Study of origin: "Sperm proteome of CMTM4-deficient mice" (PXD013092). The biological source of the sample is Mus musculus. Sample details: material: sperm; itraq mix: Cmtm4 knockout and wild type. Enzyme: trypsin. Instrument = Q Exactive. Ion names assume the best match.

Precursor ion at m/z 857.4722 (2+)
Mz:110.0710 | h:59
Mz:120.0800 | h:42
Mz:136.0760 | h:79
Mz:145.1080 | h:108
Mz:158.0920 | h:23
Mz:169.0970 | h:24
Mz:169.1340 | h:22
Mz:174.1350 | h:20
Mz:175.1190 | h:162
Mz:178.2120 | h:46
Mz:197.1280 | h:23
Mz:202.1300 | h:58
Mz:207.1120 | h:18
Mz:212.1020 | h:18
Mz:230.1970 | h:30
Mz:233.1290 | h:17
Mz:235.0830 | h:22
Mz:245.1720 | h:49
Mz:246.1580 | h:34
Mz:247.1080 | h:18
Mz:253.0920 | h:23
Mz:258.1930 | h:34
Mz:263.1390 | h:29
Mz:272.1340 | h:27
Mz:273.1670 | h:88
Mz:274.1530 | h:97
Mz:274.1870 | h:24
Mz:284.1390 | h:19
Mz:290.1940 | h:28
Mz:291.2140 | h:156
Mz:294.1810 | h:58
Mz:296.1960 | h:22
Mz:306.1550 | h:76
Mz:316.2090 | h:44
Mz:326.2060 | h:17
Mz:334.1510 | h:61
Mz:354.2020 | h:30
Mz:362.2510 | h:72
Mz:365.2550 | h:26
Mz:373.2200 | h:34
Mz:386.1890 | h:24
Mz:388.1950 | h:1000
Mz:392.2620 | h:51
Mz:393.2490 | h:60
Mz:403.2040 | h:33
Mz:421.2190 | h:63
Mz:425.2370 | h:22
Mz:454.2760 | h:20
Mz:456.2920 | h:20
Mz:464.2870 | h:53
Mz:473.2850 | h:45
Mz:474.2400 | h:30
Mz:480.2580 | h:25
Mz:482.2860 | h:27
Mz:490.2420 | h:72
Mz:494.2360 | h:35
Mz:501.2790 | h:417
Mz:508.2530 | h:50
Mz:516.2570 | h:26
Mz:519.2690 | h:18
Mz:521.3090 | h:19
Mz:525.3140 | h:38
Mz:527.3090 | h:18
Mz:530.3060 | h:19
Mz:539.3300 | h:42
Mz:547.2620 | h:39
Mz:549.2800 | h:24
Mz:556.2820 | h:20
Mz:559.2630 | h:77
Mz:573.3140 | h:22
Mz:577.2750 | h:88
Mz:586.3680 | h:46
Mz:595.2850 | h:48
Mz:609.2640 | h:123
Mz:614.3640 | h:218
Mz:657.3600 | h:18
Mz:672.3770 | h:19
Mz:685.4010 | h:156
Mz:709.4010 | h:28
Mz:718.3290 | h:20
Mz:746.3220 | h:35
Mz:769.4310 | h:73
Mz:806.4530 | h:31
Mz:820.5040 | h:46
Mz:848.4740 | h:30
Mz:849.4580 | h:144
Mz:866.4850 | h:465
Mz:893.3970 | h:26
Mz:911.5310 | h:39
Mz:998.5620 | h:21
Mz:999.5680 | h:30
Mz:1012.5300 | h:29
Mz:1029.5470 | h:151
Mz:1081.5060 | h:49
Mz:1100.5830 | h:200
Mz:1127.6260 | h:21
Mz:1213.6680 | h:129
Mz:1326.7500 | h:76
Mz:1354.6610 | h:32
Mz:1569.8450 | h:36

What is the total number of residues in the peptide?
Length: 16 residues.

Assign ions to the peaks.
136.0760 = immonium Y, 145.1080 = cleaved tag, 158.0920 = y1-NH3, 169.1340 = int PV-CO, 174.1350 = a1, 175.1190 = y1, 197.1280 = int PV, 202.1300 = b1, 245.1720 = a2, 272.1340 = y2-NH3, 273.1670 = b2, 294.1810 = int PPV, 296.1960 = int PVV, 388.1950 = b3, 393.2490 = int PPVV, 403.2040 = y4, 425.2370 = y9-NH3++, 464.2870 = int PPVVA, 473.2850 = a4, 474.2400 = y5, 501.2790 = b4, 521.3090 = int PPVVAG, 556.2820 = y6-NH3, 573.3140 = y6, 586.3680 = a5, 614.3640 = b5, 672.3770 = y7, 685.4010 = b6, 769.4310 = y8, 849.4580 = y9-NH3, 866.4850 = y9, 1012.5300 = y10-NH3, 1029.5470 = y10, 1100.5830 = y11, 1213.6680 = y12, 1326.7500 = y13

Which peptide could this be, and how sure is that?
1) [iTRAQ4plex]-GADILAYPPVVAGGNR, very high